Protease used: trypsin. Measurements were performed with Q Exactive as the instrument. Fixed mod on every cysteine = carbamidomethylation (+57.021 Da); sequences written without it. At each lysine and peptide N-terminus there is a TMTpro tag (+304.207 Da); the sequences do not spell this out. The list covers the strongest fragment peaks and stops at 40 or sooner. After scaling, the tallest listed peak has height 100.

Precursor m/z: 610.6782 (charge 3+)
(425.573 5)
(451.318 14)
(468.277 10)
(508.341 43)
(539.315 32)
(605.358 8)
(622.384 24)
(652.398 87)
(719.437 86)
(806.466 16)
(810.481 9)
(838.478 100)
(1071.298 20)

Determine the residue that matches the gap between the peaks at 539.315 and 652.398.
Between the peaks lies a gap of 113.083, matching leucine or isoleucine (L/I), for which the residue mass is 113.084.

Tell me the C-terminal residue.
That is lysine (K).

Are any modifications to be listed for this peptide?
No modification to report.

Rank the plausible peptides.
YALWWSPNGK
Match confidence: 99%

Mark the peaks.
451.32 is y1, 508.34 is y2, 622.38 is y3, 719.44 is y4, 806.47 is y5, 468.28 is b1, 539.32 is b2, 652.40 is b3, 838.48 is b4, 605.36 is y3-NH3, 810.48 is a4

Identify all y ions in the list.
y1, y2, y3, y4 and y5.

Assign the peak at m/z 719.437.
You are looking at y4 at m/z 719.437, which corresponds to the last 4 residues (PNGK), charge 1+.

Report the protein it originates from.
Prolyl endopeptidase FAP (FAP, Q12884), residues 210 to 219.